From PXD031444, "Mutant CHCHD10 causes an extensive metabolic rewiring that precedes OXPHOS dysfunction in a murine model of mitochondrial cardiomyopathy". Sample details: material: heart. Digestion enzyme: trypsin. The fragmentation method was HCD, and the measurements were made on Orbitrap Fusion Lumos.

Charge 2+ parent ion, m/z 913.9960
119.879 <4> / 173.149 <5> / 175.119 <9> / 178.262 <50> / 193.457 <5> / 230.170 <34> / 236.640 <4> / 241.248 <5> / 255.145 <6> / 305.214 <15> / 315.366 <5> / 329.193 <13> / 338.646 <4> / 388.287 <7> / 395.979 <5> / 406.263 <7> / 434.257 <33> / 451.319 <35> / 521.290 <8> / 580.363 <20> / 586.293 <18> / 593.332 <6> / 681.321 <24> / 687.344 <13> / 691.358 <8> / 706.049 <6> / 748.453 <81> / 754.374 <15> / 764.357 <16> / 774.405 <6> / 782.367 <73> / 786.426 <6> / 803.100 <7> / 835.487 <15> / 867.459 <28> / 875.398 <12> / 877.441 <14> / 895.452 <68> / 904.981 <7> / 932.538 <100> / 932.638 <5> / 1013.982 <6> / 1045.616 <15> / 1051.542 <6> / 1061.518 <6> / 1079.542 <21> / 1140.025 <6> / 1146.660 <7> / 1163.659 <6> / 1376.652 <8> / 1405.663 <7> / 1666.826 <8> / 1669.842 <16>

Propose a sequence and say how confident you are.
(+304.21)-ESC(+57.02)TLPSPAEK(+304.21) (very high)

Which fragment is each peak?
305.214 [whole tag], 406.263 [a1], 434.257 [b1], 451.319 [y1], 521.290 [b2], 580.363 [y2], 681.321 [b3], 748.453 [y4], 754.374 [a4], 764.357 [b4-18], 782.367 [b4], 835.487 [y5], 867.459 [a5], 877.441 [b5-18], 895.452 [b5], 904.981 [prec-18^2], 932.538 [y6], 1045.616 [y7], 1051.542 [a7], 1061.518 [b7-18], 1079.542 [b7], 1146.660 [y8]

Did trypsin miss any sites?
Missed cleavages: none.

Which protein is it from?
Complement component C7 (C7, D3YXF5), residues 762 to 772.

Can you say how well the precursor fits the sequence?
The expected m/z is 913.9943, making the error +1.8 ppm.